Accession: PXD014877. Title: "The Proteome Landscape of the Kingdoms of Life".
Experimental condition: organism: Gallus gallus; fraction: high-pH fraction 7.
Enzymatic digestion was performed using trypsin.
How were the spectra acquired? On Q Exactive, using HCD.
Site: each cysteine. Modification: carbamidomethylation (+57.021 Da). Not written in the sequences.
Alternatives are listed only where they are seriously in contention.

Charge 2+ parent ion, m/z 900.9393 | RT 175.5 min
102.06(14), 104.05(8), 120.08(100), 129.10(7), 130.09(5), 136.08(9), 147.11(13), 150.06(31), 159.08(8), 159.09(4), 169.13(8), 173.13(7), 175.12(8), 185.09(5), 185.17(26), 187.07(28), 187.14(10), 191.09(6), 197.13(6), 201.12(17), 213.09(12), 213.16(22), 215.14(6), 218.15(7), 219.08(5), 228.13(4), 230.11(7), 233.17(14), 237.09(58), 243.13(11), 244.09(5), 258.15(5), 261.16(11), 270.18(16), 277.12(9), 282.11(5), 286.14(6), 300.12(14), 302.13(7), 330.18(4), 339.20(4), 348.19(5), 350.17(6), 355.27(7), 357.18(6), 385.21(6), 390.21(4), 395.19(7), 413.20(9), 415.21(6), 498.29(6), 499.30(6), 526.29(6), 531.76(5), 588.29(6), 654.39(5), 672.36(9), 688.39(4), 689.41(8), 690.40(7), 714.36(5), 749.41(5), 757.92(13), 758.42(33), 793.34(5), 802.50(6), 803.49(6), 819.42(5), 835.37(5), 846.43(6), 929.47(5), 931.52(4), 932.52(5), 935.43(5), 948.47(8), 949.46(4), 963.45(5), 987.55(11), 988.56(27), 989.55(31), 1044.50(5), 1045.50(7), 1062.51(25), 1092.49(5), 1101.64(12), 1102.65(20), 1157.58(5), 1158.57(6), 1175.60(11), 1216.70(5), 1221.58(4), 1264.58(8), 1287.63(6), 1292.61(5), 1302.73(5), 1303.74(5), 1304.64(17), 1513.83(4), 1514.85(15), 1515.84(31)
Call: IVGLSSDFENLEFLSM
Confidence: 99%
Modified residues: none
Calculated monoisotopic mass: 1799.8652 Da
Bond coverage: 11 of 15
Neutral mass: 1799.864 Da
Residues the ladder does not order: I1-V2, L4-D7
Labelled peaks: {"immonium E": 102.06, "immonium M": 104.05, "immonium F": 120.08, "y1": 150.06, "a2": 185.17, "b2": 213.16, "y2-H2O": 219.08, "y2": 237.09, "internal GLS": 258.15, "b3": 270.18, "internal FLS-H2O": 330.18, "internal FLS": 348.19, "y3": 350.17, "internal ENL": 357.18, "internal LEF": 390.21, "b7": 672.36, "b8": 819.42, "b9": 948.47, "b10-H2O": 1044.50, "b10": 1062.51, "b11-H2O": 1157.58, "b11-NH3": 1158.57, "b11": 1175.60, "b12": 1304.64}